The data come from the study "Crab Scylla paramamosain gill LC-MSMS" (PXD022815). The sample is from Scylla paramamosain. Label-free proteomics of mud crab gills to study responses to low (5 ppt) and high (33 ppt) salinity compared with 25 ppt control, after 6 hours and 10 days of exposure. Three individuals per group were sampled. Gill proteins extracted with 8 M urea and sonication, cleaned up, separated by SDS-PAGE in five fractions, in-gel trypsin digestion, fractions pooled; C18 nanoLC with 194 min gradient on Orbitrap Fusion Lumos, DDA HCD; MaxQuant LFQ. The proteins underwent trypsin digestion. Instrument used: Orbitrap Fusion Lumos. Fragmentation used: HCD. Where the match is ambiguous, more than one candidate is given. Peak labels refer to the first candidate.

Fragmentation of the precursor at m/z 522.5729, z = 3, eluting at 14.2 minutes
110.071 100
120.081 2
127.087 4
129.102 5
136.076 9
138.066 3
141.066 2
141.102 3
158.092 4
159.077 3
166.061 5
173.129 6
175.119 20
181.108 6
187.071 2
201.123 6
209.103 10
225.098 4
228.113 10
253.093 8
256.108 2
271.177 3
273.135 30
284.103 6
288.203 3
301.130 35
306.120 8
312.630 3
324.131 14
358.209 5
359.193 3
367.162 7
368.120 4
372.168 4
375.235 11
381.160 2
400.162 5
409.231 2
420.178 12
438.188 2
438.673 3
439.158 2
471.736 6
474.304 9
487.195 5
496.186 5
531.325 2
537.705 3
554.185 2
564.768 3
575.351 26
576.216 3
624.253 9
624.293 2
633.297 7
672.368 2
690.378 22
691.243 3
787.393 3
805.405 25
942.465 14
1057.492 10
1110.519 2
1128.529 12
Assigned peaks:
H immonium 110.071
Y immonium 136.076
y1-NH3 158.092
int AD-CO 159.077
int TV-CO 173.129
y1 175.119
int HA-CO 181.108
int AD 187.071
int TV 201.123
int HA 209.103
int DH-CO 225.098
int DH 253.093
y2-NH3 271.177
a2 273.135
y2 288.203
b2 301.130
b5++ 312.630
int HAD 324.131
y3-NH3 358.209
int DHD 368.120
int YHA 372.168
y3 375.235
b6++ 381.160
b3-H2O 420.178
b3 438.188
b7++ 438.673
int ADHD 439.158
y8++ 471.736
y4 474.304
int YHAD 487.195
b8++ 496.186
b9-H2O++ 537.705
y10++ 564.768
y5 575.351
b5 624.253
y11-H2O++ 624.293
y11++ 633.297
y6-H2O 672.368
y6 690.378
y7-H2O 787.393
y7 805.405
y8 942.465
y9 1057.492
y10-H2O 1110.519
y10 1128.529
Putative peptide: HYHADHDDTVSIR, 99%
Molecular formula: C66H96N22O23
Matched intensity: 86%
Backbone bonds with an ion: 11 of 12
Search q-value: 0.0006
Observed mass: 1564.697 Da
Stretches of unproven order: H1-Y2